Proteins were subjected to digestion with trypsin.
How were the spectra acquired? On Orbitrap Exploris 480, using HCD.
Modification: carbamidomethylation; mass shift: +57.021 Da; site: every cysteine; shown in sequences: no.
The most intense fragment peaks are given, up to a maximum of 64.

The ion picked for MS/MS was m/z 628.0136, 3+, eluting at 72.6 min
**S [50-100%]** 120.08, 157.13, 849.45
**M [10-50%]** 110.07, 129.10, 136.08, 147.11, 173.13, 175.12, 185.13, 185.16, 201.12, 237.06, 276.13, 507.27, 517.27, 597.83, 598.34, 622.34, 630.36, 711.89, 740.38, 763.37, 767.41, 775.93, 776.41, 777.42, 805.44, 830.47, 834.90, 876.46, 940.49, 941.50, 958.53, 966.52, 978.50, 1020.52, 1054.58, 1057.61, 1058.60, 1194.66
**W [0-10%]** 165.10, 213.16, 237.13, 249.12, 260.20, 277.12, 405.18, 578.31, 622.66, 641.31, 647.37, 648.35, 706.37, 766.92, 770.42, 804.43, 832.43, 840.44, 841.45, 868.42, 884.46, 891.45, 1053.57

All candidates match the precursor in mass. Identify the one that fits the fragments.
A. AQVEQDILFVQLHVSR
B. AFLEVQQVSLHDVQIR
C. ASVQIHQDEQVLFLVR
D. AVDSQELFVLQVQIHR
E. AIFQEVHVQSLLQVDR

Result: E, AIFQEVHVQSLLQVDR. Totals of matched b and y ions: 1 for A, 6 for B, 1 for C, 1 for D and 13 for E.

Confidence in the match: very high, 99%
Ions assigned: 157.13: a2 | 120.08: imm. F | 849.45: y14 2+ | 173.13: int SL-CO | 201.12: int SL | 941.50: y8-NH3 | 958.53: y8 | 767.41: y13-NH3 2+ | 185.13: b2 | 110.07: imm. H | 1057.61: y9 | 711.89: y12 2+ | 175.12: y1 | 830.47: y7 | 1194.66: y10 | 598.34: y10 2+ isotope | 775.93: y13 2+ | 630.36: y5 | 597.83: y10 2+ | 276.13: int FQ | 517.27: y4 | 622.34: precursor-NH3 3+ | 405.18: int FQE | 647.37: y11 2+ | 766.92: y13-H2O 2+ | 237.13: int VH